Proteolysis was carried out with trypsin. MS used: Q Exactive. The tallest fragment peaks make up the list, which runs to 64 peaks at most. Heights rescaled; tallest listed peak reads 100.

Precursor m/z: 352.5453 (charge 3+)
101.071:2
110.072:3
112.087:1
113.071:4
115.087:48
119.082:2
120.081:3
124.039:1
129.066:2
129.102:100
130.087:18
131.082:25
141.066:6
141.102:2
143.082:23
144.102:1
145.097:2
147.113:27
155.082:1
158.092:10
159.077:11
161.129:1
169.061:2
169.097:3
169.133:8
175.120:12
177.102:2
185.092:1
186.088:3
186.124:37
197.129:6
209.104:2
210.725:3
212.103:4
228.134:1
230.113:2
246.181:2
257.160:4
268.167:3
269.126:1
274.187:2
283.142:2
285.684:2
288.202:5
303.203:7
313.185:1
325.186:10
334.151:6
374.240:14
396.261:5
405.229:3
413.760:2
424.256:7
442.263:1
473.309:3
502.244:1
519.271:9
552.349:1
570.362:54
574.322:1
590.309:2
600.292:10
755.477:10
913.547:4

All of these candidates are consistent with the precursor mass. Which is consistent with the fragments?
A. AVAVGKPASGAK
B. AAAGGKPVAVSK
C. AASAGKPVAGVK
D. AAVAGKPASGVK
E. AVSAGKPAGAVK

Option C. b and y ions matched in the spectrum: 1 for A, 3 for B, 12 for C, 6 for D and 3 for E.

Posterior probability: 99%
Fragment ions:
147.113  y1
246.181  y2
303.203  y3
374.240  y4
473.309  y5
570.362  y6
285.684  y6++
755.477  y8
413.760  y9++
913.547  y10
143.082  b2
230.113  b3
129.102  y1-H2O
130.087  y1-NH3
212.103  b3-H2O
283.142  b4-H2O
115.087  a2
101.071  int AG-CO
129.066  int AG
131.082  int AS-CO
141.066  int AS-H2O
159.077  int AS
169.133  int PV-CO
186.124  int GK
197.129  int PV
228.134  int VAG
257.160  int AGK
268.167  int PVA
325.186  int PVAG
396.261  int KPVA
424.256  int PVAGV